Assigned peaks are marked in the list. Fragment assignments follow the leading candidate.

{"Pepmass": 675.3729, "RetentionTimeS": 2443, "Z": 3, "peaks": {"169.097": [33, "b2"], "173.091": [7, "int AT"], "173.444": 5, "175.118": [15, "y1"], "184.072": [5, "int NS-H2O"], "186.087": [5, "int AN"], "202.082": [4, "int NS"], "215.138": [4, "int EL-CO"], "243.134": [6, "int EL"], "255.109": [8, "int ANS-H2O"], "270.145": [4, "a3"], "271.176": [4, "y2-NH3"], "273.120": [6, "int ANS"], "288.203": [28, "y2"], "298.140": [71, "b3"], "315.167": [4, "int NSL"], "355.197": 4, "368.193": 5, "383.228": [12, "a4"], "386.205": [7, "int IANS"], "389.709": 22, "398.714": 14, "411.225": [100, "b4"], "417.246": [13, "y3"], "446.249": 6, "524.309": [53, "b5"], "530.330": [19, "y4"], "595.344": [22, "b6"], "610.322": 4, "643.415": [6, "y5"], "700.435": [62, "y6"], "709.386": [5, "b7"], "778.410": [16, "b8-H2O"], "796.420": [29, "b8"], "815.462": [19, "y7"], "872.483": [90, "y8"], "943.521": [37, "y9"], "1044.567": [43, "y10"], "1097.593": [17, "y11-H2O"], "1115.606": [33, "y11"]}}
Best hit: [+26.0157]-AAELIANSLATAGDGLIELR (confidence 0.90)
Mods: an acetaldehyde adduct on the N-terminus
Theoretical neutral mass: 2023.0950 Da
Precursor mass error: +0.9 ppm
Intensity explained: 93%
Backbone bonds with an ion: 18 of 19

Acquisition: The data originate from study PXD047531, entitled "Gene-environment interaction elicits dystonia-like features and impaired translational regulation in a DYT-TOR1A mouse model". Biological source: Mus musculus. Sample details: material: cerebral cortex; treatment: naive (no nerve injury); fraction: 5. Proteins were cut into peptides with trypsin. Measured on Orbitrap Fusion (HCD).